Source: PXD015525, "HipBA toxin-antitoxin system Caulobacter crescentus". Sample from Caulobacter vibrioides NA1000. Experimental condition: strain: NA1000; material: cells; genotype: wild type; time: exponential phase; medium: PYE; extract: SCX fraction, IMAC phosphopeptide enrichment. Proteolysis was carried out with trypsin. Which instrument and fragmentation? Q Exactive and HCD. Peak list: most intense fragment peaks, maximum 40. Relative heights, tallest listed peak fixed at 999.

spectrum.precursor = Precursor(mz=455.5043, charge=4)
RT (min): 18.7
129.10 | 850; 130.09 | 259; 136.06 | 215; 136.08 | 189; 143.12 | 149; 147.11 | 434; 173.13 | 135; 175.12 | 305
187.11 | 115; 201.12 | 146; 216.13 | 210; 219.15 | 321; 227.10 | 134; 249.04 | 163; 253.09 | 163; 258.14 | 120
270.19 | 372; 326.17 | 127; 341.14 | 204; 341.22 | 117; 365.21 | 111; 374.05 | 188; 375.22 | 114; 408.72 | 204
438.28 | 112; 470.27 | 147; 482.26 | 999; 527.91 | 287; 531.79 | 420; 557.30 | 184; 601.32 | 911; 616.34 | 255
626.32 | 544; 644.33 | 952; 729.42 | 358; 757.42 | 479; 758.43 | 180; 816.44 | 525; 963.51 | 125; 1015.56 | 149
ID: LREASSIVFSKPEVEK
Probability: 99%
Modified residues: none | Formula: C81H135N21O26 | Mass error: -0.3 ppm | Explained intensity: 76% | Bond coverage: 11 of 15 | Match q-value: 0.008 | Protein match: Cytochrome c2 (CCNA_03030, A0A0H3CC26) | Position in protein: 23-38 | Protein's organism: Caulobacter vibrioides | Measured neutral mass: 1817.988 Da | Termini: one end was not made by the enzyme
Fragment annotation:
mz,ion
482.26,y8(2+)
644.33,b6
601.32,y5
129.10,y1-18
626.32,b6-18
816.44,y7
757.42,b7
147.11,y1
531.79,y9(2+)
270.19,b2
729.42,a7
130.09,y1-17
616.34,a6
216.13,int. SK
408.72,y7(2+)
557.30,b5
470.27,b4
201.12,int. SI
173.13,int. SI-28
227.10,int. PE
326.17,int. PEV
963.51,y8
258.14,y2-18
375.22,y3
365.21,y6(2+)